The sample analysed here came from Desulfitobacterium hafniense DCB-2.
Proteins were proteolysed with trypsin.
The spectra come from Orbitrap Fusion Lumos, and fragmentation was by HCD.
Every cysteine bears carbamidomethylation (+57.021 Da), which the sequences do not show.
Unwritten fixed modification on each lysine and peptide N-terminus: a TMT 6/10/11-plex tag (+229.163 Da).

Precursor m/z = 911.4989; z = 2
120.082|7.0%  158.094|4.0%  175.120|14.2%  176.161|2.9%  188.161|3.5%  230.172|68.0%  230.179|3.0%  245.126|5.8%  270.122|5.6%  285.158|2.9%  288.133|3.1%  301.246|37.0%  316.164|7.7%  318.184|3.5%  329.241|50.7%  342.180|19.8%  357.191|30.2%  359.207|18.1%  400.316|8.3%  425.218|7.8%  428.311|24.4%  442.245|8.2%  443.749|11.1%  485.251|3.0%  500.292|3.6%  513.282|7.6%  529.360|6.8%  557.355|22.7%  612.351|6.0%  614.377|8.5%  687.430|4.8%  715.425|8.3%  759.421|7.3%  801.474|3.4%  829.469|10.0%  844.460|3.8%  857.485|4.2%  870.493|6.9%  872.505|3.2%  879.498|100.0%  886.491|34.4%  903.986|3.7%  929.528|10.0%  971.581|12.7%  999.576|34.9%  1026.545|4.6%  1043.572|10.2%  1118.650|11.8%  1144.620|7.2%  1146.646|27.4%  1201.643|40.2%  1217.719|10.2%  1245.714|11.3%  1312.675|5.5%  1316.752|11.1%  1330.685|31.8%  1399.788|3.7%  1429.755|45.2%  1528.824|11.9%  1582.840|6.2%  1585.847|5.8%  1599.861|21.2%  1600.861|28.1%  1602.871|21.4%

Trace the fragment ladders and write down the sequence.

The precursor's neutral mass is 1820.983 Da, given m/z 911.4989 and charge 2+.

The b series goes from the N-terminus, and its starting value is a proton (1.007):
b1 329.241: +328.234 = V with the terminal +229.16
b2 428.311: +99.070 = V
b3 557.355: +129.044 = E
b4 614.377: +57.022 = G
b5 715.425: +101.048 = T
b6 829.469: +114.044 = N
b7 886.491: +57.022 = G
b8 999.576: +113.085 = L/I
b9 1146.646: +147.070 = F
b10 1245.714: +99.068 = V
b11 1316.752: +71.038 = A
End of the b ladder to MH+ - H2O: 487.23 = a stretch that the mass alone does not identify

That gives VVEGTNGLFVA<487.23>; these steps do not settle the rest. Any L could be I.

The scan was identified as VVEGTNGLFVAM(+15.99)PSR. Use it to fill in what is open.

- M(+15.99)PSR: calculated 487.221, observed 487.23
Whole peptide: calculated 1820.966 Da, measured 1820.983.

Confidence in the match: 99%
Interpreted peaks:
175.120,y1
359.207,y3
329.241,b1
428.311,b2
557.355,b3
614.377,b4
715.425,b5
829.469,b6
886.491,b7
999.576,b8
1146.646,b9
1245.714,b10
1316.752,b11
158.094,y1-NH3
245.126,y2-NH3
342.180,y3-NH3
442.245,y4-CH4SO
513.282,y5-CH4SO
612.351,y6-CH4SO
759.421,y7-CH4SO
872.505,y8-CH4SO
929.528,y9-CH4SO
1043.572,y10-CH4SO
1144.620,y11-CH4SO
1201.643,y12-CH4SO
1330.685,y13-CH4SO
1429.755,y14-CH4SO
1399.788,b12-CH4SO
301.246,a1
400.316,a2
529.360,a3
687.430,a5
801.474,a6
971.581,a8
1118.650,a9
1217.719,a10
879.498,parent-CH4SO++
285.158,internal-NGL
318.184,internal-GLF
120.082,imm F
230.172,cleaved tag